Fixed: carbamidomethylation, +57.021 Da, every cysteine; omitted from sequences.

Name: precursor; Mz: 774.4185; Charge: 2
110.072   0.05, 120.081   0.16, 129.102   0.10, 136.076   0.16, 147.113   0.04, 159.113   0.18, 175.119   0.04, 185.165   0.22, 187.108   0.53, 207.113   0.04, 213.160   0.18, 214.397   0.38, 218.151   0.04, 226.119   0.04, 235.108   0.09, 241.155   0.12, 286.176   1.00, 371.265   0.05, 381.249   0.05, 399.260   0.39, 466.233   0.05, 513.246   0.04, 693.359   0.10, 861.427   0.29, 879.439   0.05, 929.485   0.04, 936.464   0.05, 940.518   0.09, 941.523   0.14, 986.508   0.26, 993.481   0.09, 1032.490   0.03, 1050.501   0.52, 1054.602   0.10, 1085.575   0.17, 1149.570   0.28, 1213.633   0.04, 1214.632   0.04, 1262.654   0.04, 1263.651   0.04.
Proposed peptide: SVVIVGGGWGGLTM(+15.99)AK, probability 99%
Chemical formula: C69H114N18O20S; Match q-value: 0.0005; Stretches of unproven order: S1-V2, G10-L12, T13-M14
Peak assignments:
286.176	b3
187.108	b2
1050.501	y11
399.260	b4
861.427	y8-18
1149.570	y12
986.508	y11-64
185.165	int. VI-28
159.113	a2
213.160	int. VI
1085.575	y12-64
693.359	y7
129.102	y1-18
993.481	y10
879.439	y8
381.249	b4-18
466.233	y4
936.464	y9
371.265	a4
929.485	y10-64
1263.651	y13 M+1
147.113	y1
1262.654	y13
218.151	y2
1032.490	y11-18

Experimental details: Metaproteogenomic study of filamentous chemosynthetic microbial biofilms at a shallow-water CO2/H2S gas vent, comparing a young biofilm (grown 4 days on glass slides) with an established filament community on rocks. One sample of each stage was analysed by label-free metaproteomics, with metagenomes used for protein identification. Sample details: organism: microbial mat metagenome (Epsilon- and Gammaproteobacteria); material: filamentous microbial biofilm; setting: shallow-water marine gas vent, about 3 m depth; extract: total protein, Laemmli buffer and urea, in-gel trypsin digest; method: label-free nanoLC-MS/MS, C18, Q Exactive HF, data-dependent acquisition. The digest was prepared with trypsin.